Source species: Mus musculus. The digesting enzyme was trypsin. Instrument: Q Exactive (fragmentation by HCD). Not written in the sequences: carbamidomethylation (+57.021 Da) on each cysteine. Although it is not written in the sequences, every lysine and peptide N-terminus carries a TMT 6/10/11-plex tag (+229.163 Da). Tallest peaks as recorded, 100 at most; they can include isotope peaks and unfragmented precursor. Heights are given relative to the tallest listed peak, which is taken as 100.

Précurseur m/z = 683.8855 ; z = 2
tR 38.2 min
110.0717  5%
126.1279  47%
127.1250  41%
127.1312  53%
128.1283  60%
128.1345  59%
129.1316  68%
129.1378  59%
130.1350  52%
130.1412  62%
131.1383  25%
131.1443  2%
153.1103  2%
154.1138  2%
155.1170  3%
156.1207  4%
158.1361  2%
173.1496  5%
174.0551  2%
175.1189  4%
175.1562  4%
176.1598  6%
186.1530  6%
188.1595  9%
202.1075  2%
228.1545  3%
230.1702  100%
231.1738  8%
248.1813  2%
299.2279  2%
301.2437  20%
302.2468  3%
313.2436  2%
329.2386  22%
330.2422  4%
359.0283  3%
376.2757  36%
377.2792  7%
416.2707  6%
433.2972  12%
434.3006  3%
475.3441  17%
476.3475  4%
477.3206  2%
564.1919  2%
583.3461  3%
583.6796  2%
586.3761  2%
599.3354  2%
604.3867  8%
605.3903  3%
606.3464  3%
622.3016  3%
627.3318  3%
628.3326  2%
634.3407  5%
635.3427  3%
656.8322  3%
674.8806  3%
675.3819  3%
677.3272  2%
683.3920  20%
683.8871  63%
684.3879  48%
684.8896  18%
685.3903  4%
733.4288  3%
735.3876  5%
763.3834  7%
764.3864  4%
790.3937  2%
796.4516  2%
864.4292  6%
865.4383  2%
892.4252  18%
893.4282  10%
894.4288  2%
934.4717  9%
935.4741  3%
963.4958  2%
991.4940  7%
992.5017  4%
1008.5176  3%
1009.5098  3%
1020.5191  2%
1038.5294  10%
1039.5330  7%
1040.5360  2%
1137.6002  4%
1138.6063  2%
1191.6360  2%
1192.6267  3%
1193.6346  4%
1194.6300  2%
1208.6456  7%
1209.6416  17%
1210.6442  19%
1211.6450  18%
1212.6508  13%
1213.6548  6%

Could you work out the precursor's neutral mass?
1365.756 Da, i.e. (m/z − 1.00728) × 2.

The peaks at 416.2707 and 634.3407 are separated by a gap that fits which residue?
The spacing of 218.0700 matches tryptophan (W) with dioxidation, whose residue mass is 218.0691.

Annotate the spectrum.
- 376.2757: y1+
- 475.3441: y2+
- 604.3867: y3+
- 733.4288: y4+
- 1038.5294: y6+
- 329.2386: b1+
- 416.2707: b2+
- 634.3407: b3+
- 763.3834: b4+
- 892.4252: b5+
- 991.4940: b6+
- 586.3761: y3-H2O+
- 934.4717: y5-NH3+
- 1020.5191: y6-H2O+
- 301.2437: a1+
- 606.3464: a3+
- 735.3876: a4+
- 864.4292: a5+
- 963.4958: a6+
- 674.8806: precursor-H2O++
- 683.8871: precursor++
- 564.1919: int(SW[+31.9898]EE)
- 230.1702: tag ion
- 126.1279: tag reporter
- 127.1250: tag reporter
- 127.1312: tag reporter
- 128.1283: tag reporter
- 128.1345: tag reporter
- 129.1316: tag reporter
- 129.1378: tag reporter
- 130.1350: tag reporter
- 130.1412: tag reporter
- 131.1383: tag reporter
- 131.1443: tag reporter
- 231.1738: tag ion iso1
- 302.2468: a1+ iso1
- 330.2422: b1+ iso1
- 377.2792: y1+ iso1
- 476.3475: y2+ iso1
- 605.3903: y3+ iso1
- 635.3427: b3+ iso1
- 675.3819: precursor-H2O++ iso1
- 684.3879: precursor++ iso1
- 684.8896: precursor++ iso2
- 685.3903: precursor++ iso3
- 764.3864: b4+ iso1
- 865.4383: a5+ iso1
- 893.4282: b5+ iso1
- 894.4288: b5+ iso2
- 935.4741: y5-NH3+ iso1
- 992.5017: b6+ iso1
- 1039.5330: y6+ iso1
- 1040.5360: y6+ iso2

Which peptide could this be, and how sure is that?
VSW[+31.9898]EEVK
Posterior probability: 90%

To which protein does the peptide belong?
Histidine--tRNA ligase, cytoplasmic (Hars1, Q61035), residues 244 to 250.

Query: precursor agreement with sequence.
The mass error is +1.4 ppm, as the calculated m/z is 683.8846.

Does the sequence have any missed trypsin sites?
No.

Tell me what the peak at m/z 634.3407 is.
Assignment for m/z 634.3407: b3+, i.e. the first 3 residues (VSW), charge 1+.